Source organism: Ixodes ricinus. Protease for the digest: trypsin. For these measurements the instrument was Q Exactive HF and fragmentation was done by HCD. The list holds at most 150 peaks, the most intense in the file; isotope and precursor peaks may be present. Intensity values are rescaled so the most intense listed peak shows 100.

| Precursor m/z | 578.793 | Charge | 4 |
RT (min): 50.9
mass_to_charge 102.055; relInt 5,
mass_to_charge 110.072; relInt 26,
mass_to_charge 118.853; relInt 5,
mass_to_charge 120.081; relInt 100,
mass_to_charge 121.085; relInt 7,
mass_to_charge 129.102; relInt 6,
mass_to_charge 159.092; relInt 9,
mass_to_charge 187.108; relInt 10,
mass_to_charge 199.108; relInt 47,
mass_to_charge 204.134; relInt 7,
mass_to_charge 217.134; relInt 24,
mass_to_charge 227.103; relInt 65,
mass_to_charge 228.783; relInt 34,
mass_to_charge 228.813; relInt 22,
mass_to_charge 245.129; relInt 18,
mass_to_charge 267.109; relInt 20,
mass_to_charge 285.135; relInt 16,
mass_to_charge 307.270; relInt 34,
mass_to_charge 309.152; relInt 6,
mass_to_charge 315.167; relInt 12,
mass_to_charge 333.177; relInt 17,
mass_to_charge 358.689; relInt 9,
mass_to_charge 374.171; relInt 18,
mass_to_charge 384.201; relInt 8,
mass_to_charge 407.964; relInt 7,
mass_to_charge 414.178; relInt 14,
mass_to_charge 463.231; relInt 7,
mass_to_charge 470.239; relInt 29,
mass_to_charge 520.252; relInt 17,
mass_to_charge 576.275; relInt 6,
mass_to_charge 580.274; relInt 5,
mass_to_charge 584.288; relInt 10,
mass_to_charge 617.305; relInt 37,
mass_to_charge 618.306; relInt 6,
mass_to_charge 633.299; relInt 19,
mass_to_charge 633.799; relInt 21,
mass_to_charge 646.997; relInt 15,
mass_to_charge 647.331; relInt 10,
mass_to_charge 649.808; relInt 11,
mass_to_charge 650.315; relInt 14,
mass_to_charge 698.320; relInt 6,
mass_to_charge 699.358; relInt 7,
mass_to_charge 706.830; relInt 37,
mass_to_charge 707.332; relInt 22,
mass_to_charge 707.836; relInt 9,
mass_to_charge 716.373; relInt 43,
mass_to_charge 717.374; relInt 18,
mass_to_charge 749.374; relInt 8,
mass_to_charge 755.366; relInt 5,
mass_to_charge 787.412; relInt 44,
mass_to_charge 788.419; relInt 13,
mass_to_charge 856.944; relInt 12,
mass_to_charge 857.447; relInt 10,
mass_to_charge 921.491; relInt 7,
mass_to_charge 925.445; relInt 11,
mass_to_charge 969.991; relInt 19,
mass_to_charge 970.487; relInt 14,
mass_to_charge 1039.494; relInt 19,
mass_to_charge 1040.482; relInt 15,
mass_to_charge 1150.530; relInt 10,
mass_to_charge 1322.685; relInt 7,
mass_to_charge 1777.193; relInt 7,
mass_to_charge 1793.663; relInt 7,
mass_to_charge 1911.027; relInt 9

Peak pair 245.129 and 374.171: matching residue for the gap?
Subtraction gives 129.042, which matches the residue mass of glutamate (E) (129.043).

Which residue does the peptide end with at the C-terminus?
It is lysine (K).

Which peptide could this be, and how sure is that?
FPEPEWERLNNLAVFHEGK
Confidence: high

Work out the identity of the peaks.
immonium E: 102.055
immonium H: 110.072
immonium F: 120.081
immonium F isotope: 121.085
y1-H2O: 129.102
immonium W: 159.092
y2-NH3: 187.108
int PE-CO: 199.108
y2: 204.134
a2: 217.134
int PE: 227.103
b2: 245.129
int HE: 267.109
int FH: 285.135
y5++: 309.152
y3-H2O: 315.167
y3: 333.177
y6++: 358.689
b3: 374.171
int VFH: 384.201
int FHE: 414.178
y4: 470.239
y5: 617.305
y5 isotope: 618.306
y16+++: 646.997
y16+++ isotope: 647.331
b10++: 649.808
b10++ isotope: 650.315
b11-NH3++: 698.320
y6-NH3: 699.358
b11++: 706.830
b11++ isotope: 707.332
b11++ 2nd isotope: 707.836
y6: 716.373
y6 isotope: 717.374
y7: 787.412
y7 isotope: 788.419
y14++: 856.944
y14++ isotope: 857.447
y16++: 969.991
y16++ isotope: 970.487

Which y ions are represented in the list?
y2, y3, y4, y5, y6, y7, y14 and y16.

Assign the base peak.
The ion at m/z 120.081 is immonium F, corresponding to the immonium ion of phenylalanine.